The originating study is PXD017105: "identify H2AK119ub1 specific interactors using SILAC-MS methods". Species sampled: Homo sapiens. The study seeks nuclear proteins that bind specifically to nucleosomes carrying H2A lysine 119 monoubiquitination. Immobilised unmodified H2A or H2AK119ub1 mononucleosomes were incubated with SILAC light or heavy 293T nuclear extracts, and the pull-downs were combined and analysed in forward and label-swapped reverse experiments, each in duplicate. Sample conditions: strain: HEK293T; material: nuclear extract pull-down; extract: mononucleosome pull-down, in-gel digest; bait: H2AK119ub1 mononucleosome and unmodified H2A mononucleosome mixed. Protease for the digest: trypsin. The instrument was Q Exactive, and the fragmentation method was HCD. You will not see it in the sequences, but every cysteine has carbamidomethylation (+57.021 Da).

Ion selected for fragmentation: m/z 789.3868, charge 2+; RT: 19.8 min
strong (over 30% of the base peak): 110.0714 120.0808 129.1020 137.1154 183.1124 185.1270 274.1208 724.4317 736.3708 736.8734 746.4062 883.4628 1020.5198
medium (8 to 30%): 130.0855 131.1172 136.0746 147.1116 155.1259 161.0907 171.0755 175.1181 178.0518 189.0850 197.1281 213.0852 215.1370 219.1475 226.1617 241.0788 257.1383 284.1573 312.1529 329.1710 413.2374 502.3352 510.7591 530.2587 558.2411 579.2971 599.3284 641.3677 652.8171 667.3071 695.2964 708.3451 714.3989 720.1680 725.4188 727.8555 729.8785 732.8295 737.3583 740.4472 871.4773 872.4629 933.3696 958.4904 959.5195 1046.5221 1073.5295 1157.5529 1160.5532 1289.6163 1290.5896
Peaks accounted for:
- immonium H, 110.0714
- immonium F, 120.0808
- y1, 185.1270
- b2, 274.1208
- y3, 413.2374
- y8(2+), 510.7591
- b4, 558.2411
- y9(2+), 579.2971
- y5, 599.3284
- y10(2+), 652.8171
- a5, 667.3071
- b5, 695.2964
- y6, 746.4062
- y7, 883.4628
- y8, 1020.5198
Assignment: ICFHHHFSVVER(+10)
How sure: confident, 99%
Runners-up: none found
Share of listed intensity explained: 37%; Backbone bonds with an ion: 8 of 11; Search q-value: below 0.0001; Source protein: AP-3 complex subunit delta-1 (AP3D1, O14617); Position in protein: 1088-1099; Taxon: Homo sapiens; Measured neutral mass: 1576.759 Da